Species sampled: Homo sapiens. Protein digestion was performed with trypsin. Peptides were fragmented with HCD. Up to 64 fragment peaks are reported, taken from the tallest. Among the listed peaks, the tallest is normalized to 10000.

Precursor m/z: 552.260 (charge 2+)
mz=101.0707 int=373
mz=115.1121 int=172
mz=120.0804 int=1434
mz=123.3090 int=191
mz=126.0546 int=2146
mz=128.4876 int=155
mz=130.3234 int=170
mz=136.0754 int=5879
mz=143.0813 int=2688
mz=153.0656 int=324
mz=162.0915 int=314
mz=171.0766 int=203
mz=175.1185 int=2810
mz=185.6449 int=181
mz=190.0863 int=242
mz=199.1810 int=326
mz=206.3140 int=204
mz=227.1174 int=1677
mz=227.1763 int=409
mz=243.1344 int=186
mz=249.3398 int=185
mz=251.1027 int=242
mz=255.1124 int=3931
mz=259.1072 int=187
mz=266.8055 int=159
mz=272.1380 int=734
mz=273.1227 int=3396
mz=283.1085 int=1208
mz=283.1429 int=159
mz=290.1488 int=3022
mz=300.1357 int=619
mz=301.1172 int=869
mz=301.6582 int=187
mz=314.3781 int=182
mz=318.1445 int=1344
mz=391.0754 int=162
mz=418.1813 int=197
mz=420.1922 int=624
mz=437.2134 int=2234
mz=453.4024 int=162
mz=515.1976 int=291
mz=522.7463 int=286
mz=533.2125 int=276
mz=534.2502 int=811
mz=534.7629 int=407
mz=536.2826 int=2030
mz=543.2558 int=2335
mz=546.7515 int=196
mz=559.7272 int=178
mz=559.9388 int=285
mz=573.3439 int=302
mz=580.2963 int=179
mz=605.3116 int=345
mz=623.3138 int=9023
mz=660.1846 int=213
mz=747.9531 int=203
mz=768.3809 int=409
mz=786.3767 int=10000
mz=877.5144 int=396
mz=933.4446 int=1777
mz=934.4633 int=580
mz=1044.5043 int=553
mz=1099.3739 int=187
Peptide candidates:
1. (+42.01)-QFYSVFDR, high
Mods: acetylation on the N-terminus
Molecular formula: C52H70N12O15
Matched intensity: 67%
Source protein: Cathepsin E (CTSE, P14091)
Location: 377-384
Protein's organism: Homo sapiens
Precursor neutral mass: 1102.505 Da
Order not fixed by the main ion series: none
Annotated peaks: 786.3767 [y6], 623.3138 [y5], 136.0754 [immonium Y], 290.1488 [y2], 175.1185 [y1], 143.0813 [a1], 543.2558 [p-H2O^2], 437.2134 [y3], 536.2826 [y4], 933.4446 [y7], 120.0804 [immonium F], 318.1445 [b2], 301.1172 [b2-NH3], 272.1380 [y2-H2O], 300.1357 [b2-H2O], 101.0707 [immonium Q], 251.1027 [int. YS], 171.0766 [b1]